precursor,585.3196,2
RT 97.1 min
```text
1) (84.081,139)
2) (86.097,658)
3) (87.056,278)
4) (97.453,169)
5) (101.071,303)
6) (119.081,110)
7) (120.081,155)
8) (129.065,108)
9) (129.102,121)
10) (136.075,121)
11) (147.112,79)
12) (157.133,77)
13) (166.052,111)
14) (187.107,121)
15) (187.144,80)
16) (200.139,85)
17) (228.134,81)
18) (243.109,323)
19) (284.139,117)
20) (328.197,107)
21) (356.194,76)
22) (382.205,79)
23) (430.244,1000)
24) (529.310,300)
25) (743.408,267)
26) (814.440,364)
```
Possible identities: {"GANLAVDVPWK": "secure"}
Mods: none; Monoisotopic mass: 1168.6241 Da; Precursor mass error: +0.5 ppm; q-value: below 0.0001; Taxon: Chlamydomonas reinhardtii; Observed mass: 1168.625 Da; Stretches of unproven order: G1-A2, V6-D7, P9-W10
Peak labels: 84.08 (Imm-K-NH3), 86.10 (Imm-L/I), 87.06 (Imm-N), 101.07 (a2), 129.07 (b2), 129.10 (y1-H2O), 147.11 (y1), 200.14 (internal NL-CO), 228.13 (internal NL), 243.11 (b3), 284.14 (internal PW), 328.20 (a4), 356.19 (b4), 430.24 (y3), 529.31 (y4), 743.41 (y6), 814.44 (y7)

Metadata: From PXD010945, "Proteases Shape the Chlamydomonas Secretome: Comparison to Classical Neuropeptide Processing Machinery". Taxon: Chlamydomonas reinhardtii. Sample details: material: soluble secretome of mating gametes; extract: SDS-PAGE gel slice, tryptic digest. Digestion of the proteins employed trypsin. Acquired on Orbitrap Fusion.